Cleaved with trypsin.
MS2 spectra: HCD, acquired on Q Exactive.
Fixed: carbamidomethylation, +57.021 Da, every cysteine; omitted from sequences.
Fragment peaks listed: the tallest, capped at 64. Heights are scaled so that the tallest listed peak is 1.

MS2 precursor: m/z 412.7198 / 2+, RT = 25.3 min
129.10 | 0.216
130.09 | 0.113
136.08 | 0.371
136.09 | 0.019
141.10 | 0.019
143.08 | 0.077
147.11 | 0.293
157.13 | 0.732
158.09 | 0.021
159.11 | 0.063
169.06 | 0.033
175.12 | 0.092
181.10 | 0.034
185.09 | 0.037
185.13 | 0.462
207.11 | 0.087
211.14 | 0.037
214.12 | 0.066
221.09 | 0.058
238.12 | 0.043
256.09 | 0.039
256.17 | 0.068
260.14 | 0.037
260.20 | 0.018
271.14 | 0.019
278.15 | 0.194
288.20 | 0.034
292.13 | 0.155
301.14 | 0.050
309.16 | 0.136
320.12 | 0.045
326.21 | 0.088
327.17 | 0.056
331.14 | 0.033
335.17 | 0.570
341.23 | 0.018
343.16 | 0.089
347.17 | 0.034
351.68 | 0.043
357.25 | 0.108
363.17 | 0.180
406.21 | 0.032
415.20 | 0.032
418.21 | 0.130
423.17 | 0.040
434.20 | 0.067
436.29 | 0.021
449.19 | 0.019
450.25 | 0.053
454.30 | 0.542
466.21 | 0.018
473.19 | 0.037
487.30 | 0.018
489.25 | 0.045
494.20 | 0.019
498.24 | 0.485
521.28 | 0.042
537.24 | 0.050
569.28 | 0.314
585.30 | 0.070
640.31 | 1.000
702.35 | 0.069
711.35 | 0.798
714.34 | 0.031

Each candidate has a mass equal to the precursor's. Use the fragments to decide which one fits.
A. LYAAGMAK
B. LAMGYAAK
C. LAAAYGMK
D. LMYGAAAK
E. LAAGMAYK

C

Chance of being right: 0.99
Assignments:
129.10 → y1-H2O
130.09 → y1-NH3
136.08 → Y immonium
143.08 → int. AA
147.11 → y1
157.13 → a2
185.13 → b2
214.12 → int. AAA
221.09 → int. YG
256.17 → b3
260.14 → y2-H2O
278.15 → y2
292.13 → int. AYG
335.17 → y3
363.17 → int. AAYG
423.17 → int. AYGM
498.24 → y4
569.28 → y5
640.31 → y6
711.35 → y7